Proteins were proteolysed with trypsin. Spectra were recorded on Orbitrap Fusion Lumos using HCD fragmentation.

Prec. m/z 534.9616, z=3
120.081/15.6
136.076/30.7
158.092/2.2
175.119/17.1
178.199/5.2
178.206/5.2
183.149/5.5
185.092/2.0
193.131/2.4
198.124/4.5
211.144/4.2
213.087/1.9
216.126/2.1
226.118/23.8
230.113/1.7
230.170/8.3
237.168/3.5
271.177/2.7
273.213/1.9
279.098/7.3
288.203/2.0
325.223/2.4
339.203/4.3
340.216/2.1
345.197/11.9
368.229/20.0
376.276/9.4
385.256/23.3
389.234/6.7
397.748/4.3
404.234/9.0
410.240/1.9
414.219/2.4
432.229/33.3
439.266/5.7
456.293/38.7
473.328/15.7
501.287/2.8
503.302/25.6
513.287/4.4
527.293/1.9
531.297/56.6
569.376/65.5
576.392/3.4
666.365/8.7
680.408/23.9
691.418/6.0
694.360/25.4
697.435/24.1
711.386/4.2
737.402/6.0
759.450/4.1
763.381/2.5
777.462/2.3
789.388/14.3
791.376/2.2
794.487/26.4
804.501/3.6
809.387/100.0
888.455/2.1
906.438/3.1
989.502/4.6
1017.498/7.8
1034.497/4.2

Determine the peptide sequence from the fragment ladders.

Converting the precursor at m/z 534.9616 (3+) to neutral mass gives 1601.863 Da.

The y ions, taken from the C-terminus, build up from water plus a proton (19.018):
y1 175.119: +156.101 = R
y2 288.203: +113.084 = L/I
y3 385.256: +97.053 = P
y4 456.293: +71.037 = A
y5 569.376: +113.083 = L/I
y6 697.435: +128.059 = Q
y7 794.487: +97.052 = P
Delta (MH+ - last y): 808.38 = unidentified residues

b fragments, read from the N-terminus, starting with one proton (1.007):
b1 345.197: +344.190 = D with the terminal +229.16
b2 432.229: +87.032 = S
b3 531.297: +99.068 = V
b4 694.360: +163.063 = Y
b5 809.387: +115.027 = D
b6 906.438: +97.051 = P
b7 1034.497: +128.059 = Q

The spectrum matches (+229.16)-DSVYDPQLAPLR, whose calculated mass is 1601.862 Da. Caveat: nothing in these steps tells L from I.

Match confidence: 0.99
Matched peaks:
- 136.076: immonium Y
- 158.092: y1-NH3
- 175.119: y1
- 183.149: int(PL-CO)
- 185.092: int(DP-CO)
- 193.131: y3(2+)
- 198.124: int(PQ-CO)
- 211.144: int(PL)
- 213.087: int(DP)
- 226.118: int(PQ)
- 230.170: cleaved tag
- 271.177: y2-NH3
- 279.098: int(YD)
- 288.203: y2
- 339.203: int(PQL)
- 345.197: b1
- 368.229: y3-NH3
- 385.256: y3
- 389.234: y7-NH3(2+)
- 397.748: y7(2+)
- 404.234: a2
- 410.240: int(PQLA)
- 414.219: b2-H2O
- 432.229: b2
- 439.266: y4-NH3
- 456.293: y4
- 503.302: a3
- 513.287: b3-H2O
- 531.297: b3
- 569.376: y5
- 666.365: a4
- 680.408: y6-NH3
- 694.360: b4
- 697.435: y6
- 777.462: y7-NH3
- 791.376: b5-H2O
- 794.487: y7
- 809.387: b5
- 906.438: b6
- 1034.497: b7